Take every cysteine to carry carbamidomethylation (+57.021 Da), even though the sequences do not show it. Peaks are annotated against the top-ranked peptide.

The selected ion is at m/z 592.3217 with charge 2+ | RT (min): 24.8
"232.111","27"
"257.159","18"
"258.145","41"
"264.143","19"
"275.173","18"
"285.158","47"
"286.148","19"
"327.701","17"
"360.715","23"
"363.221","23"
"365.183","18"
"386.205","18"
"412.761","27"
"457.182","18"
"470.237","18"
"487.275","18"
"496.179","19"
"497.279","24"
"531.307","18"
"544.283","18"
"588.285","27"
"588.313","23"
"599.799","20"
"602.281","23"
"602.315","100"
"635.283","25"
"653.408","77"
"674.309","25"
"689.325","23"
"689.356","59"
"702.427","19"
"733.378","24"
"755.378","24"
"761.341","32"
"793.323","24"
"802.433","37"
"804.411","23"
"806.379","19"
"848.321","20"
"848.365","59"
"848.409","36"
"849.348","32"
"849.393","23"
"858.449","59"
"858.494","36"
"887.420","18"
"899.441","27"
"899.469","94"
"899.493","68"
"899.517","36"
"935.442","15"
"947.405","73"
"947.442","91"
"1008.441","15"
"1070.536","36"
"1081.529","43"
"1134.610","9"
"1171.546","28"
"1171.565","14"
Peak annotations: 275.17 y2; 602.32 y5; 689.36 y6; 802.43 y7; 899.49 y8; 1070.54 y10; 285.16 b3; 258.15 y2-17; 386.21 y3-18; 365.18 b4-17; 257.16 a3
Candidate peptides: {"LGNPLSPTEQK": "99%"}
Monoisotopic mass: 1182.6245 Da; Error: +3.7 ppm; Share of listed intensity explained: 24%; Cleavages seen: 6 of 10; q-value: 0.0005; Neutral mass: 1182.629 Da; Order not shown by the fragments: G2-N3, P7-E9, Q10-K11

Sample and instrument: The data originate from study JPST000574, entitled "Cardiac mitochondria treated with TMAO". Material from Mus musculus was analysed. The study asks whether trimethylamine N-oxide (TMAO), elevated when brown adipose tissue fails in heart failure, impairs cardiac mitochondria. Cardiac mitochondrial fractions from wild-type mice infused with TMAO or PBS were separated by SDS-PAGE; each lane was cut into 7 gel sections and each section digested and injected in duplicate. Sample details: run type: fraction series; material: cardiac mitochondria; extract: SDS-PAGE in-gel tryptic digest. Cleaved with trypsin. Run on TripleTOF 5600.